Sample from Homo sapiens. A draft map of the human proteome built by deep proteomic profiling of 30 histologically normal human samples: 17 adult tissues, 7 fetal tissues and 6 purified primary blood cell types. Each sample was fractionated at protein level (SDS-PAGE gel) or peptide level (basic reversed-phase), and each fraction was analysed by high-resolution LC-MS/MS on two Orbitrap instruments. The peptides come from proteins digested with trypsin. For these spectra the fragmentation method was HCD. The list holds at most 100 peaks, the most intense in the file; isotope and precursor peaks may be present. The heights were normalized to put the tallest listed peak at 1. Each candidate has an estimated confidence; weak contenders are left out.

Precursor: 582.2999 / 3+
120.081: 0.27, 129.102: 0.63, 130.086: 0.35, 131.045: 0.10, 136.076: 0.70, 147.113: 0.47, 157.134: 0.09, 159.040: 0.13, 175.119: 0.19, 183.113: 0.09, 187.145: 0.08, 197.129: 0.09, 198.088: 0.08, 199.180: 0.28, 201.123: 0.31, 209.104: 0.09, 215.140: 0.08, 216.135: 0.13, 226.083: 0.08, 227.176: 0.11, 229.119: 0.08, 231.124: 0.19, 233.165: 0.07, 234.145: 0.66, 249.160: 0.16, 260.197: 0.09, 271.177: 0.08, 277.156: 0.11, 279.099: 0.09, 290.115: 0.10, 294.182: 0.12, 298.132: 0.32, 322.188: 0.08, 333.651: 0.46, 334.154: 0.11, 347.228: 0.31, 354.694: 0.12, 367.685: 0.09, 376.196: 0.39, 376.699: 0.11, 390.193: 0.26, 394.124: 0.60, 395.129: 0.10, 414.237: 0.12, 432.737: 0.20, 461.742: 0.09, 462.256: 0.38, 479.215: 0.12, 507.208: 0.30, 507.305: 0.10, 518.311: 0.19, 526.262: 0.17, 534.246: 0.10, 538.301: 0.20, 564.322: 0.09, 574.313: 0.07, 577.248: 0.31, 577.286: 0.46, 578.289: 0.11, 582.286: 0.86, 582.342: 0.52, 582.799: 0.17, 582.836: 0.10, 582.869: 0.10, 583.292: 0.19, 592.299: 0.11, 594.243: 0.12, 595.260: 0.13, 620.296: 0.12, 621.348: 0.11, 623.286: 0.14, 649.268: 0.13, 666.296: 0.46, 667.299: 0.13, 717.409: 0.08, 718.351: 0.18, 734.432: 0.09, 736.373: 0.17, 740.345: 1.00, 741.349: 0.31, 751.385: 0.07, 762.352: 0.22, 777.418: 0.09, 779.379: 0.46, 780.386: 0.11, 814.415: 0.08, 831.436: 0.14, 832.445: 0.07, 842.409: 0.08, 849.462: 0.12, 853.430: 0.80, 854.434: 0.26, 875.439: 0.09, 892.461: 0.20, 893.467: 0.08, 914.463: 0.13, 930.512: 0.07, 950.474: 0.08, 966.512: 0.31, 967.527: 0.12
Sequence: (+43.01)-DNGKHALIIYDDLSK - confident
Chemical formula: C76H121N21O26
Precursor error: -0.7 ppm
From protein: ATP synthase F(1) complex subunit alpha, mitochondrial (ATP5F1A, P25705)
Organism: Homo sapiens
Labelled peaks:
y1+	147.113
y2+	234.145
y3+	347.228
y4+	462.256
y5+	577.286
y6+	740.345
y7+	853.430
y8+	966.512
b1+	159.040
b5+	595.260
b5++	298.132
b6+	666.296
b6++	333.651
b7+	779.379
b7++	390.193
b8+	892.461
y1-H2O+	129.102
y1-NH3+	130.086
y2-H2O+	216.135
b5-H2O+	577.248
b6-NH3+	649.268
b7-NH3+	762.352
b8-NH3+	875.439
a1+	131.045
a7+	751.385
int LS-H2O	183.113
int LI-CO	199.180
int LS	201.123
int HA	209.104
int LI	227.176
int DL	229.119
int IY-CO	249.160
int IY	277.156
int YD	279.099
int HAL	322.188
int YDD	394.124
int IYDD	507.208
immonium Y	136.076
b6++ isotope	334.154
int YDD isotope	395.129
y5+ isotope	578.289
b6+ isotope	667.299
y6+ isotope	741.349
b7+ isotope	780.386
y7+ isotope	854.434
b8+ isotope	893.467